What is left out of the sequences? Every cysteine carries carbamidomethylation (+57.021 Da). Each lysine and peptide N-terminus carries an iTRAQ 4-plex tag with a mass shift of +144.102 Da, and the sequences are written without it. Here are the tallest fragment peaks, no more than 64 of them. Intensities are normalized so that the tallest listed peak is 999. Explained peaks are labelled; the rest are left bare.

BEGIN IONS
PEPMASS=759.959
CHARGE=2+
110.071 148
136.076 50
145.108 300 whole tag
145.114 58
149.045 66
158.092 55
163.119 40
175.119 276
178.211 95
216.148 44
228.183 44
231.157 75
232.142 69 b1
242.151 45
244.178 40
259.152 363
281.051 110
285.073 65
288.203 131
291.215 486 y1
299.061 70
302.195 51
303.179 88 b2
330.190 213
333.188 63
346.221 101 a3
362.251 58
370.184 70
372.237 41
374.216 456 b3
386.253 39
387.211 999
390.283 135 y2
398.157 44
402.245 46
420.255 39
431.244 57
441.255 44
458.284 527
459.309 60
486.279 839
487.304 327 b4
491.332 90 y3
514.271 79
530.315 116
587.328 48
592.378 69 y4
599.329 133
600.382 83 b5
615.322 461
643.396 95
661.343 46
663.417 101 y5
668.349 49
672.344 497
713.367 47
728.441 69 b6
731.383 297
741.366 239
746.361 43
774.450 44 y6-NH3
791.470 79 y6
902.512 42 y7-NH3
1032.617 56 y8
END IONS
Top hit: SAALIQQATTVK
Posterior probability: 0.99
Modifications: only the fixed ones
Theoretical neutral mass: 1517.9021 Da
Backbone bonds with an ion: 11 of 11
Neutral mass: 1517.903 Da
Cleavage: one end was not made by the enzyme

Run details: The sample under study is from Mus musculus. Conditions of this sample: material: sperm; itraq mix: Cmtm4 knockout and wild type. The protease here was trypsin. Mass spectrometer used: Q Exactive.